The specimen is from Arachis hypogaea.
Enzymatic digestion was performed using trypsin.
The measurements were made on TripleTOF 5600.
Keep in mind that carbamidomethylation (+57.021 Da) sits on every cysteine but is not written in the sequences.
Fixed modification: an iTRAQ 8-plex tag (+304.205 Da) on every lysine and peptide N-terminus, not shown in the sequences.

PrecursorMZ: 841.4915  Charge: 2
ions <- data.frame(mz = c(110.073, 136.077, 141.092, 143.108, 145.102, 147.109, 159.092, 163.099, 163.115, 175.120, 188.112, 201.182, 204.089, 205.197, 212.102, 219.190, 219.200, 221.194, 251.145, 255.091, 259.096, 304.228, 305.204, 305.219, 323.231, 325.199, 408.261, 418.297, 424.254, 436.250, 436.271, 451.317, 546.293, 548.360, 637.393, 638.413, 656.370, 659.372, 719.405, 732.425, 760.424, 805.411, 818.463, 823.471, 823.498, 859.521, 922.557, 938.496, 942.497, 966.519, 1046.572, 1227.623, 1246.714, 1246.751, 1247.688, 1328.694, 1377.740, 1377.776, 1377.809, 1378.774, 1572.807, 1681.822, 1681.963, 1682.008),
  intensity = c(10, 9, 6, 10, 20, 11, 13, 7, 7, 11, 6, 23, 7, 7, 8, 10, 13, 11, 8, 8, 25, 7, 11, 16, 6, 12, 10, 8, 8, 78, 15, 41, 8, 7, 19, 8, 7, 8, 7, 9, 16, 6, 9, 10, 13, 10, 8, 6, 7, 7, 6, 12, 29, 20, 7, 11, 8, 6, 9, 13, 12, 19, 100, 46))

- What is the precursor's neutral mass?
  (m/z − 1.00728) × 2 = 1680.968 Da.

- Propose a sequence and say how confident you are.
  MPNIVWWK (prob. 0.95)

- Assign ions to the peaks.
  159.092 -> immonium W | 424.254 -> int(PNIV) | 436.250 -> b1 | 451.317 -> y1 | 637.393 -> y2 | 760.424 -> b4 | 823.471 -> y3 | 1246.714 -> y7 | 1681.963 -> parent

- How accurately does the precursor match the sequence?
  Expected m/z 841.4890; deviation +2.9 ppm.

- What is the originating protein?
  Haloacid dehalogenase-like hydrolase domain-containing protein 3 (Ahy_A04g020648, A0A445DI91), residues 70 to 77 (shared; other genes: 1).

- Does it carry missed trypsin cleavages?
  Zero missed sites.